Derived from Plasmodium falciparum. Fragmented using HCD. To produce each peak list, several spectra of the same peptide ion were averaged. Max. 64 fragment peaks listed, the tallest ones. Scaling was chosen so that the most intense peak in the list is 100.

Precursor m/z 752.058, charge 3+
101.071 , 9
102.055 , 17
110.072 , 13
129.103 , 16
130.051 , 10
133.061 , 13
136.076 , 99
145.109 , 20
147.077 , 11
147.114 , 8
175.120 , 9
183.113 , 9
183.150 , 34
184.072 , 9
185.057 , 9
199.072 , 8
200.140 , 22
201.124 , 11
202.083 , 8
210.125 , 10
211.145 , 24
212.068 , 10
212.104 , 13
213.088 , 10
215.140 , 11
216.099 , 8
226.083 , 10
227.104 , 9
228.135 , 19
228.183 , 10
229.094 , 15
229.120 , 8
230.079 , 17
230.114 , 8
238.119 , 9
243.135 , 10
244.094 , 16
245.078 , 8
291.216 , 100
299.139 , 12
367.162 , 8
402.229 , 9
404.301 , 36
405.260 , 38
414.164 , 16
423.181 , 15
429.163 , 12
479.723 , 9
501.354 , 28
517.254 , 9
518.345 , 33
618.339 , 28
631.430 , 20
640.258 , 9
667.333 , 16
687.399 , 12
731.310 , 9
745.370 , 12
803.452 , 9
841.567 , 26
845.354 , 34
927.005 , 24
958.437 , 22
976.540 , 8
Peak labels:
- 291.216: y1
- 405.260: y2
- 518.345: y3
- 631.430: y4
- 841.567: y6
- 731.310: b5
- 845.354: b6
- 958.437: b7
- 101.071: immonium Q
- 102.055: immonium E
- 136.076: immonium Y
- 145.109: tag ion
First choice: [+144.1021]-DDQNNNIYYEPIILNK[+144.1021] (0.99)
Formula: C95[13C]6H156N24[15N]2O32 | Explained intensity: 38% | Order taken from the database: D1-N5, Y8-E10, P11-I12